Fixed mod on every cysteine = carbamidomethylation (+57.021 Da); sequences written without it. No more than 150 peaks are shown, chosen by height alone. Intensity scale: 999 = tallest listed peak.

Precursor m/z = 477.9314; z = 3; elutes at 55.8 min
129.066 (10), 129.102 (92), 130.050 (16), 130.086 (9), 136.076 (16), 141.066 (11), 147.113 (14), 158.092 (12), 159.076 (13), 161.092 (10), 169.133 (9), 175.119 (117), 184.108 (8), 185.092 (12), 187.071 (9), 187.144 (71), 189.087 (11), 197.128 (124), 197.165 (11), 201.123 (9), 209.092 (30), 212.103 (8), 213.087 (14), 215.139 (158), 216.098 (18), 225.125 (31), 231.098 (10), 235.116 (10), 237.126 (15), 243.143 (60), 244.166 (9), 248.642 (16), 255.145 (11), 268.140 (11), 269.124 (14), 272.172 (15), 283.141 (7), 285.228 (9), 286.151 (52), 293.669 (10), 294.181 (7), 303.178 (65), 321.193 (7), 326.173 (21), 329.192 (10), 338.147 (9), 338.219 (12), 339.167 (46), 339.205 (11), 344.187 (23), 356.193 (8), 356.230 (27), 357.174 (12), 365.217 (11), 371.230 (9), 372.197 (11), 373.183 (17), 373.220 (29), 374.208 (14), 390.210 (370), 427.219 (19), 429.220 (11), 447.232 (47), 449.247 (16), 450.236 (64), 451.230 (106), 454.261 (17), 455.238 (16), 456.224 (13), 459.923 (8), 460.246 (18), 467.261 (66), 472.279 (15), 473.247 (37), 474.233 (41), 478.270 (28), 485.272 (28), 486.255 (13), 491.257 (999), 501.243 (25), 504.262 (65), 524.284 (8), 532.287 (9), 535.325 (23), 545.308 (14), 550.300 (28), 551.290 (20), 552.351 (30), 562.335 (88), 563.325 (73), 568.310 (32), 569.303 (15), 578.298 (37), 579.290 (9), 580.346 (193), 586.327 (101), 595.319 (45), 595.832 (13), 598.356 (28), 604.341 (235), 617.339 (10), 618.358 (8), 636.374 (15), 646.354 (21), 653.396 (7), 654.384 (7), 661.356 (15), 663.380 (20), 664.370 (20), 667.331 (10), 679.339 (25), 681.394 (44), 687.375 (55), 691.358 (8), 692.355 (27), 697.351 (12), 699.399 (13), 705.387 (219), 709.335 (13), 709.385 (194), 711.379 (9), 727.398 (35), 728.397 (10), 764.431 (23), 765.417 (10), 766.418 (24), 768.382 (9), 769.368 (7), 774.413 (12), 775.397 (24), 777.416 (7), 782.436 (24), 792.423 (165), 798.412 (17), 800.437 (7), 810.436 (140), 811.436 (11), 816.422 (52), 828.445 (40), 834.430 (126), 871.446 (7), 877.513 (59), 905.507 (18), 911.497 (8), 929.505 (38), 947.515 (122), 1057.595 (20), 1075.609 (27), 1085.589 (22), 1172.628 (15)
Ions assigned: 175.119 y1+; 303.178 y2+; 390.210 y3+; 491.257 y4+; 604.341 y5+; 705.387 y6+; 834.430 y7+; 947.515 y8+; 1075.609 y9+; 357.174 b3+; 485.272 b4+; 598.356 b5+; 727.398 b6+; 828.445 b7+; 158.092 y1-NH3+; 286.151 y2-NH3+; 372.197 y3-H2O+; 373.183 y3-NH3+; 473.247 y4-H2O+; 474.233 y4-NH3+; 237.126 y4-H2O++; 586.327 y5-H2O+; 293.669 y5-H2O++; 687.375 y6-H2O+; 816.422 y7-H2O+; 929.505 y8-H2O+; 1057.595 y9-H2O+; 1172.628 y10-NH3+; 225.125 b2-H2O+; 339.167 b3-H2O+; 467.261 b4-H2O+; 580.346 b5-H2O+; 709.385 b6-H2O+; 810.436 b7-H2O+; 215.139 a2+; 699.399 a6+; 161.092 internal TS-CO; 189.087 internal TS; 213.087 internal ET-H2O; 216.098 internal SQ; 231.098 internal ET; 243.143 internal NK; 356.230 internal LNK; 371.230 internal KLE; 472.279 internal KLET; 728.397 b6+ 13C; 811.436 b7-H2O+ 13C
Interpretation: ELNKLETLTSQR - near certain
PTMs: none
Theoretical neutral mass: 1430.7729 Da
Error: -0.4 ppm
Matched intensity: 63%
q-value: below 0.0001
Source protein: MICOS complex subunit MIC60 (g.36590, A0A1B6F2J6)
Location: 371-382
Order not fixed by the main ion series: E1-N3

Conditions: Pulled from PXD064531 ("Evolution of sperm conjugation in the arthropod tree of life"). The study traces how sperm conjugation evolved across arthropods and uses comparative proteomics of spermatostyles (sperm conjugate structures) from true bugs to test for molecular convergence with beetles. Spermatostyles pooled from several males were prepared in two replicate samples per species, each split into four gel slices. Cleavage enzyme: trypsin. Acquired on Orbitrap Fusion Lumos.